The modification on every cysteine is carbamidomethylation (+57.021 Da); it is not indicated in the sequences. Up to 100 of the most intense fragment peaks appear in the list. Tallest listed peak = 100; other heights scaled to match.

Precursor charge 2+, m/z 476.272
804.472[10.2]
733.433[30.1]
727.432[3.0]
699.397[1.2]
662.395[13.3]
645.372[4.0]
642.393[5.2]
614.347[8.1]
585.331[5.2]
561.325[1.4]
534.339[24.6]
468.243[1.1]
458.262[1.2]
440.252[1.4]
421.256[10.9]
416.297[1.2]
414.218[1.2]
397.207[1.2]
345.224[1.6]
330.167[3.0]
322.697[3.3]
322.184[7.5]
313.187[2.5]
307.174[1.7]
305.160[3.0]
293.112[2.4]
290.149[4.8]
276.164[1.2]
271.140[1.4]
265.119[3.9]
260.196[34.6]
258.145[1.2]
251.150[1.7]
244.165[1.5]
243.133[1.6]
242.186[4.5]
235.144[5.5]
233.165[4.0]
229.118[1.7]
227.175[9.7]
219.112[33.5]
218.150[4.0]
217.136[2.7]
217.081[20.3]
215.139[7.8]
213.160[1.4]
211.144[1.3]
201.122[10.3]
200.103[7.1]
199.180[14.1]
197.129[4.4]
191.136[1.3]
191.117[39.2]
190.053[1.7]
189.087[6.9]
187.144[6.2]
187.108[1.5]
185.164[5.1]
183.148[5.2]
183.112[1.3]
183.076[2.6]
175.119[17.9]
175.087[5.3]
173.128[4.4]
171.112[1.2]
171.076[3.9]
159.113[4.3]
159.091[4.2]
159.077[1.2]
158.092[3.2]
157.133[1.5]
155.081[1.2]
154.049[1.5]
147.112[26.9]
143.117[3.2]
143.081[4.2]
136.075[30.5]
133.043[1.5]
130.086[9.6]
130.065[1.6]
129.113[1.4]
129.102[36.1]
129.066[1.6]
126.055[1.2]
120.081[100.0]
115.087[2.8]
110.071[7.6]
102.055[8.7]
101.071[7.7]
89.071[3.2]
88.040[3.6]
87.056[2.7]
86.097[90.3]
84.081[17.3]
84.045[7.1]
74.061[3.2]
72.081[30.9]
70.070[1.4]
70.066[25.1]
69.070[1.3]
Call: FAAQLVFR, probability 90%
Modifications: none | Chemical formula: C46H70N12O10 | Calculated mass: 950.5338 Da | Cleavages seen: 7 of 7 | Precursor neutral mass: 950.529 Da
Ions assigned:
mz,ion
72.081,imm. V
84.045,imm. Q-NH3
86.097,imm. L/I
101.071,imm. Q
115.087,int. AA-CO
120.081,imm. F
129.113,imm. R
143.081,int. AA
158.092,y1-NH3
175.119,y1
185.164,int. LV-CO
191.117,a2
200.103,int. AQ
213.160,int. LV
219.112,b2
271.140,int. AAQ
290.149,b3
305.160,y2-NH3
313.187,int. AQL
322.184,y2
421.256,y3
534.339,y4
645.372,y5-NH3
662.395,y5
733.433,y6
804.472,y7

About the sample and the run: Species sampled: Nasonia vitripennis. The digestion used trypsin. The instrument in this experiment was Q Exactive HF.